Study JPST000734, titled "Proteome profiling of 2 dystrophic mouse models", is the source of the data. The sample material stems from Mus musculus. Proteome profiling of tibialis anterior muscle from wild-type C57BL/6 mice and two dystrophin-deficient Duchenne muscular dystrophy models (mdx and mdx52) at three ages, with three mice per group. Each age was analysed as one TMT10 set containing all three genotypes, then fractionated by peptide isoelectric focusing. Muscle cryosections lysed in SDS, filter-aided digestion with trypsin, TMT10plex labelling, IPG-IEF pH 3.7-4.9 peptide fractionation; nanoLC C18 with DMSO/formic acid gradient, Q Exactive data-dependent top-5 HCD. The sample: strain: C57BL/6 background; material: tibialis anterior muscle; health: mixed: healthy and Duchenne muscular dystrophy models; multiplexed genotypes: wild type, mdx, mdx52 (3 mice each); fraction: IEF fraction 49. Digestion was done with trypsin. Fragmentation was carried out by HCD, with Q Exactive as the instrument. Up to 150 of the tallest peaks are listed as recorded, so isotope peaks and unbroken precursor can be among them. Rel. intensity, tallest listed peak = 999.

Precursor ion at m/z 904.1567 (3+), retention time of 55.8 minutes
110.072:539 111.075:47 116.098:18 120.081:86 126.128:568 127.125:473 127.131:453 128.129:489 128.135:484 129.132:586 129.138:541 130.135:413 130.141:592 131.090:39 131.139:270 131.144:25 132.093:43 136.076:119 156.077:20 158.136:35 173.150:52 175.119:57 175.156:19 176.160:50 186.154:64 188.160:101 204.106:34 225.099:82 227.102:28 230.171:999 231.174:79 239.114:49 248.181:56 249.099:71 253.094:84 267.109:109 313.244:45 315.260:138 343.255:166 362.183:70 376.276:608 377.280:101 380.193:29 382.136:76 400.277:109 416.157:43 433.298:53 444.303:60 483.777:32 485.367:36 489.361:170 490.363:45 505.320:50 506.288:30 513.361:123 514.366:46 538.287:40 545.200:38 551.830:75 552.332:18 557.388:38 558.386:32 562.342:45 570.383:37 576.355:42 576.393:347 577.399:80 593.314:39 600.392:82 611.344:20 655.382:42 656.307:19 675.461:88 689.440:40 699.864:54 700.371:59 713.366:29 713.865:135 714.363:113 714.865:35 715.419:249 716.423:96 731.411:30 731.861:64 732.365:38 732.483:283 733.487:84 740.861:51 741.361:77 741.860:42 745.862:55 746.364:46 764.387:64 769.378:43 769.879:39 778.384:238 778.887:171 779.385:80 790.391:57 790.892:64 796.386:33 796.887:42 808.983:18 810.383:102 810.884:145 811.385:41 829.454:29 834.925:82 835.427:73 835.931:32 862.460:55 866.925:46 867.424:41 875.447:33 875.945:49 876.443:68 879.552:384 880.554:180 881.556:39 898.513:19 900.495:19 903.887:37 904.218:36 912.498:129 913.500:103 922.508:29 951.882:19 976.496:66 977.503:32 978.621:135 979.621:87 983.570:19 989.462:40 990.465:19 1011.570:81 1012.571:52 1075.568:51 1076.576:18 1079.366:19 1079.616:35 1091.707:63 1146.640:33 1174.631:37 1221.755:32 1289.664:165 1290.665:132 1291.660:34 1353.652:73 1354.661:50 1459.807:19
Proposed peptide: [TMT6plex]-LGLSDM[Oxidation]NVYDHELVFGVSLK[TMT6plex]
Conf.: almost certain, 99%
Lower-ranked matches: none
Modified residues: a TMT 6/10/11-plex tag on the N-terminus, oxidation on M6 and a TMT 6/10/11-plex tag on K20
Elemental formula: C117[13C]8H198N26[15N]2O36S
Error: +1.1 ppm
Bond coverage: 18 of 19
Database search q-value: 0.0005
Species: Mus musculus
Interpreted peaks: 110.072 imm. H, 111.075 imm. H isotope, 120.081 imm. F, 126.128 tag reporter, 127.125 tag reporter, 127.131 tag reporter, 128.129 tag reporter, 128.135 tag reporter, 129.132 tag reporter, 129.138 tag reporter, 130.135 tag reporter, 130.141 tag reporter, 131.139 tag reporter, 131.144 tag reporter, 136.076 imm. Y, 225.099 DH-CO internal, 230.171 cleaved tag, 231.174 cleaved tag isotope, 239.114 HE-CO internal, 249.099 HE-H2O internal, 253.094 DH internal, 267.109 HE internal, 315.260 a_1, 343.255 b_1, 362.183 HEL-H2O internal, 376.276 y_1, 377.280 y_1 isotope, 380.193 HEL internal, 382.136 DHE internal, 400.277 b_2, 416.157 YDH internal, 485.367 a_3, 489.361 y_2, 490.363 y_2 isotope, 513.361 b_3, 514.366 b_3 isotope, 545.200 YDHE internal, 558.386 y_3-H2O, 576.393 y_3, 577.399 y_3 isotope, 600.392 b_4, 675.461 y_4, 715.419 b_5, 716.423 b_5 isotope, 732.483 y_5, 733.487 y_5 isotope, 745.862 b_11^2+, 746.364 b_11^2+ isotope, 810.383 b_12^2+, 810.884 b_12^2+ isotope, 811.385 b_12^2+ 2nd isotope, 862.460 b_6, 866.925 b_13^2+, 867.424 b_13^2+ isotope, 879.552 y_6, 880.554 y_6 isotope, 881.556 y_6 2nd isotope, 912.498 b_7-CH4SO, 913.500 b_7-CH4SO isotope, 976.496 b_7, 977.503 b_7 isotope, 978.621 y_7, 979.621 y_7 isotope, 1011.570 b_8-CH4SO, 1012.571 b_8-CH4SO isotope, 1075.568 b_8, 1076.576 b_8 isotope, 1091.707 y_8, 1174.631 b_9-CH4SO, 1289.664 b_10-CH4SO, 1290.665 b_10-CH4SO isotope, 1291.660 b_10-CH4SO 2nd isotope, 1353.652 b_10, 1354.661 b_10 isotope